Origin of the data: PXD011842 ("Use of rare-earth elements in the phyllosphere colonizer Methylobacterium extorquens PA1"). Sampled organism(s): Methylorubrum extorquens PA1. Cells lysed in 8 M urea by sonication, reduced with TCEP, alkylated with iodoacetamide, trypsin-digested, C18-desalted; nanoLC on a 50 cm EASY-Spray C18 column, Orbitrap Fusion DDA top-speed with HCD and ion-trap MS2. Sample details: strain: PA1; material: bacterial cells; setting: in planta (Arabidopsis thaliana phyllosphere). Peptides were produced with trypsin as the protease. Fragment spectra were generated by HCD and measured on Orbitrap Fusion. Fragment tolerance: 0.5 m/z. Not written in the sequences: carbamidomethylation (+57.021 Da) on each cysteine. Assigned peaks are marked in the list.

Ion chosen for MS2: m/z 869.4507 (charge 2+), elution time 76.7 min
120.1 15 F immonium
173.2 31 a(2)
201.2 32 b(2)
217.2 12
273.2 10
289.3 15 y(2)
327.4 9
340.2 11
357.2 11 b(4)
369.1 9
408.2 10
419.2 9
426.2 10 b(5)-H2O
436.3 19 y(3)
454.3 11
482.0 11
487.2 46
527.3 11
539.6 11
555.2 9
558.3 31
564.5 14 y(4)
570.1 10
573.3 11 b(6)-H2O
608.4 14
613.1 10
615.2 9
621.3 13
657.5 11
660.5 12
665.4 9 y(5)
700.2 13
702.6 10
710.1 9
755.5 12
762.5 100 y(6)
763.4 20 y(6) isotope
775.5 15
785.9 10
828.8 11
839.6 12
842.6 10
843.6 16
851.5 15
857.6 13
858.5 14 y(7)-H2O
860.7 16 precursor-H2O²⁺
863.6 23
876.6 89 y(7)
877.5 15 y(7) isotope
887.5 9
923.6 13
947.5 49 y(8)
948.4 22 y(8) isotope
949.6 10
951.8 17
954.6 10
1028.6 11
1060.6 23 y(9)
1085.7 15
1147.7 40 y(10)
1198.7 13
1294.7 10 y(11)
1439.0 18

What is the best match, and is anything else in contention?
  SLVGSFSLANPTQFNR	99%

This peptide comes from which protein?
Aminopeptidase N (Mchl_0476, B7L0D4), residues 791 to 806.

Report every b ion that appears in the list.
b2 and b4.